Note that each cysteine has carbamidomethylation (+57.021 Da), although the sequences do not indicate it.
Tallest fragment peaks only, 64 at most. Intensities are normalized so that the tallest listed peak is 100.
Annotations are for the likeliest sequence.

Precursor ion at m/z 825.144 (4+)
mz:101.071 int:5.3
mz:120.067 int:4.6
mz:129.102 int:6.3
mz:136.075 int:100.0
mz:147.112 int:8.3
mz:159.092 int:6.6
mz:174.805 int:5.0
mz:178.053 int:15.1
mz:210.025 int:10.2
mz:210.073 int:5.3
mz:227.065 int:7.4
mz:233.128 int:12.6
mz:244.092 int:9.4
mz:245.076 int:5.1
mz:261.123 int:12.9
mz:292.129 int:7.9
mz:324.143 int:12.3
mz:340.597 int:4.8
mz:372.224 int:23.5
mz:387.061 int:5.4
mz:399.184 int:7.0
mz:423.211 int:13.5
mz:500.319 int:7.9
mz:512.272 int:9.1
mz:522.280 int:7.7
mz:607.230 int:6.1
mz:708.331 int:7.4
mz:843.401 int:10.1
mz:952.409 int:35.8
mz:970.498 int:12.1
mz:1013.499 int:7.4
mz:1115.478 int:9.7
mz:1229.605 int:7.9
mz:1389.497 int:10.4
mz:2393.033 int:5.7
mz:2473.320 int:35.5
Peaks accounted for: {"imm(Q)": 101.071, "y(1)-H2O": 129.102, "imm(Y)": 136.075, "y(1)": 147.112, "imm(W)": 159.092, "internal DE-H2O": 227.065, "internal QD": 244.092, "internal DE": 245.076, "internal YQ": 292.129, "b(2)": 324.143, "y(4)": 372.224, "internal PATE": 399.184, "b(3)": 423.211, "y(5)": 500.319, "internal PATEI": 512.272, "b(4)": 522.280, "b(8)": 952.409, "y(18)++": 970.498, "b(9)": 1115.478}
Leading candidate: WHVVADEDYQDPATEITVEDVQEQKPGAK (90%)
PTMs: none | Chemical formula: C144H217N37O52 | Intensity explained: 64% | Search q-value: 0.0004 | Order not fixed by the main ion series: W1-H2, A5-D8, Q10-D11, P12-Q24, P26-A28

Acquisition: Proteins were subjected to digestion with trypsin. MS used: Orbitrap Fusion. Fragments with a clear isotope pattern were recalculated as singly charged ions.